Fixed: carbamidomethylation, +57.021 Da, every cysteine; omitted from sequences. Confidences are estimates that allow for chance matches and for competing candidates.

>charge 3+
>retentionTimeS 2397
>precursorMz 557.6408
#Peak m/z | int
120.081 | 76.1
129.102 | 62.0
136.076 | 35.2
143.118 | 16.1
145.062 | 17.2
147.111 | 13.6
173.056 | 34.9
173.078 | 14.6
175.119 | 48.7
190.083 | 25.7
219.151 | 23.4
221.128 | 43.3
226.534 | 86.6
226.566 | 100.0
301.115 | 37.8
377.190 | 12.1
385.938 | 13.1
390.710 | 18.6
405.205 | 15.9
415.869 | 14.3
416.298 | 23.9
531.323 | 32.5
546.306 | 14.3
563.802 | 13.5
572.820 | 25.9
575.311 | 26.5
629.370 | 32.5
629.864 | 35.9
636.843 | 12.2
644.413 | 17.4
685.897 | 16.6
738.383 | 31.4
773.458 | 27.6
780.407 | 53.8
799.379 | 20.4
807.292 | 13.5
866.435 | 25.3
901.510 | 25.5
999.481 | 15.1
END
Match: DGQLLDKQEIDKIR [99%]
Calculated mass: 1669.8999 Da; Explained intensity: 30%; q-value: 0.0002; Neutral mass: 1669.901 Da; Residues whose order the peaks leave open: D1-G2, D6-K7, K12-I13
Peaks accounted for: a2 (145.062), b2 (173.056), y1 (175.119), b3 (301.115), b7-17^2 (377.190), y3 (416.298), y4 (531.323), y9^2 (572.820), y10^2 (629.370), y5 (644.413), y11^2 (685.897), y6 (773.458), y7 (901.510)

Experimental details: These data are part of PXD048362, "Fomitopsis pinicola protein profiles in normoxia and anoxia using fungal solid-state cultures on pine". The sample analysed here came from Fomitopsis pinicola. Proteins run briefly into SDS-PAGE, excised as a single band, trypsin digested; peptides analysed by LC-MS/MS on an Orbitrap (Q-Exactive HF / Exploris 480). The enzyme used for digestion was trypsin. Instrument | Orbitrap Exploris 480.